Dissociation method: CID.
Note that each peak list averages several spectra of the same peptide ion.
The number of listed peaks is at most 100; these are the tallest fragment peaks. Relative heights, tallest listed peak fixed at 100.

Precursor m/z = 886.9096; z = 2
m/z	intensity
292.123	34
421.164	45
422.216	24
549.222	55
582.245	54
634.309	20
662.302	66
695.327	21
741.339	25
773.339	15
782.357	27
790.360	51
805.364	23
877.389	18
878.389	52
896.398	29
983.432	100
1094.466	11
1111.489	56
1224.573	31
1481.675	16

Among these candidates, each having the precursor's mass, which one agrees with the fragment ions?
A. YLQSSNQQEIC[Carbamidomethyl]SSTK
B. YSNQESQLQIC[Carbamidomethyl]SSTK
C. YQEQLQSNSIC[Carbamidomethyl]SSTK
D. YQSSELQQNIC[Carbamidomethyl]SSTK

C

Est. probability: 99%
Peak identities: 292.12 (b2) | 421.16 (b3) | 422.22 (y4) | 549.22 (b4) | 582.25 (y5) | 634.31 (a5) | 662.30 (b5) | 695.33 (y6) | 741.34 (y13++) | 773.34 (b6-NH3) | 782.36 (y7) | 790.36 (b6) | 805.36 (y14++) | 877.39 (b7) | 878.39 (parent-NH3++) | 896.40 (y8) | 983.43 (y9) | 1094.47 (y10-NH3) | 1111.49 (y10) | 1224.57 (y11) | 1481.68 (y13)